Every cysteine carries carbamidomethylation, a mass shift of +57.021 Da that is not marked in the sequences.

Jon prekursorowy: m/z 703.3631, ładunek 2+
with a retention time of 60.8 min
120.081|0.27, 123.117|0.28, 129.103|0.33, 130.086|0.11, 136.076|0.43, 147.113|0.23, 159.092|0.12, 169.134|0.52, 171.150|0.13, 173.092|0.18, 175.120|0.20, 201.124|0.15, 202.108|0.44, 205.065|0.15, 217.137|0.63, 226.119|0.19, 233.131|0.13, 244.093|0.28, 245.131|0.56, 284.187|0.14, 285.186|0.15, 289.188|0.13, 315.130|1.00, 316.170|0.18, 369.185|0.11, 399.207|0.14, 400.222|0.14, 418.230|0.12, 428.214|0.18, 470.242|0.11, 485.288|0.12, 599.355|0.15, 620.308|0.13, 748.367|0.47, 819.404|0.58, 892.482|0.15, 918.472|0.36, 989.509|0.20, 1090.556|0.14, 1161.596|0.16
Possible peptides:
  LMATAVAGAAMEAAK (prob. 99%)
Chemical formula: C59H104N16O19S2 | Explained intensity: 50% | Bond coverage: 10 of 14 | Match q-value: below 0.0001 | Organism: Ectocarpus siliculosus | Measured neutral mass: 1404.712 Da
Peak identities: y1 147.113, y3 289.188, y4 418.230, y6 620.308, y8 748.367, y9 819.404, y10 918.472, y11 989.509, y12 1090.556, y13 1161.596, b2 245.131, b3 316.170, y1-H2O 129.103, y1-NH3 130.086, y2-NH3 201.124, y4-H2O 400.222, b4-H2O 399.207, b5-H2O 470.242, a2 217.137, AT internal 173.092

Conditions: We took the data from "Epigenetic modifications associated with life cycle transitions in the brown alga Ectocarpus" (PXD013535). The sample analysed here came from Ectocarpus siliculosus. The sample: strain: Ec32; material: histones from isolated nuclei; extract: acid-extracted histones, SDS-PAGE gel band, protease digest. Proteolysis: trypsin. For these measurements the instrument was Q Exactive HF-X and fragmentation was done by HCD.